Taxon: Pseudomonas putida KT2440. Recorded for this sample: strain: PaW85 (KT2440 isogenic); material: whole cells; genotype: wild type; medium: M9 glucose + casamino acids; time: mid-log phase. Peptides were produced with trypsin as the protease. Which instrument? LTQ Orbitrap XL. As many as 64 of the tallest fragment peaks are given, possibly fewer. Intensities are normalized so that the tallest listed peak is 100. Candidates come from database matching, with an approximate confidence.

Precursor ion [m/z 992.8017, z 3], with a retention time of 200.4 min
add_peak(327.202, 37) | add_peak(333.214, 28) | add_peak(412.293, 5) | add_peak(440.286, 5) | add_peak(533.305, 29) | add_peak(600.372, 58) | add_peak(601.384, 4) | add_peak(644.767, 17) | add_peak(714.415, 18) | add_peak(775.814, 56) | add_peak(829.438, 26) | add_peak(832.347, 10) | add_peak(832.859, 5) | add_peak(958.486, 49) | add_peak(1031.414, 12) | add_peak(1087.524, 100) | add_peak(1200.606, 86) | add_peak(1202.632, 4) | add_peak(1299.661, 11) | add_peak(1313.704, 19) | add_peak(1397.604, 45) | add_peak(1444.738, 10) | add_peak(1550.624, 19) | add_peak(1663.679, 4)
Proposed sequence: LRDNADC[Carbamidomethyl]ADQEFDLLLEEDNPGLSVK
Conf.: 90%
Next best: nothing close
Mods: carbamidomethylation on C7
Explained intensity: 76%
Bonds covered: 11 of 25
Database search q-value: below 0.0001
Organism: Pseudomonas putida
Observed mass: 2975.383 Da
Order taken from the database: L1-D9, Q10-E11, F12-D13, P21-L23, S24-K26
Peaks accounted for: 333.214 (y3), 600.372 (y6), 644.767 (b11 2+), 714.415 (y7), 775.814 (b13 2+), 829.438 (y8), 832.347 (b14 2+), 958.486 (y9), 1031.414 (b9), 1087.524 (y10), 1200.606 (y11), 1313.704 (y12), 1550.624 (b13), 1663.679 (b14)